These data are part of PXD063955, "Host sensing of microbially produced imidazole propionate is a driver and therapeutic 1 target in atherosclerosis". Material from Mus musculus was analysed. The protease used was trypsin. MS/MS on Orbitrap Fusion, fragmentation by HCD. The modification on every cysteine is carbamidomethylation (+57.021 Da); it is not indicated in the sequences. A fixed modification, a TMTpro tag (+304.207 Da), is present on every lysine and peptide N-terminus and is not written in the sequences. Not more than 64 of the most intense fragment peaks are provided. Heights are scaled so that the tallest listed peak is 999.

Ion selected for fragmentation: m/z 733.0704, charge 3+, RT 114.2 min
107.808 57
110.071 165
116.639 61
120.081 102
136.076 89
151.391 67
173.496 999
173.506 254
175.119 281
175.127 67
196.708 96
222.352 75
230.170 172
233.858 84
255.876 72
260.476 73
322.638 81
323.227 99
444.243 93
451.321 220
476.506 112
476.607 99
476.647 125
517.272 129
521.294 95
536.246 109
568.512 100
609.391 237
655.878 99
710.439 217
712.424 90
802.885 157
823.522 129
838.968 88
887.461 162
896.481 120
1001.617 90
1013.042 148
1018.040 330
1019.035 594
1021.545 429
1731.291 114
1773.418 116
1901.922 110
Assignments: 175.119 (y1); 887.461 (y7); 517.272 (y4); 896.481 (y12++); 655.878 (b6++); 521.294 (b2); 444.243 (y7++); 712.424 (b7++); 838.968 (y11++)
Peptide call: TN(+0.98)EKVELQELNDR (moderate, 80%)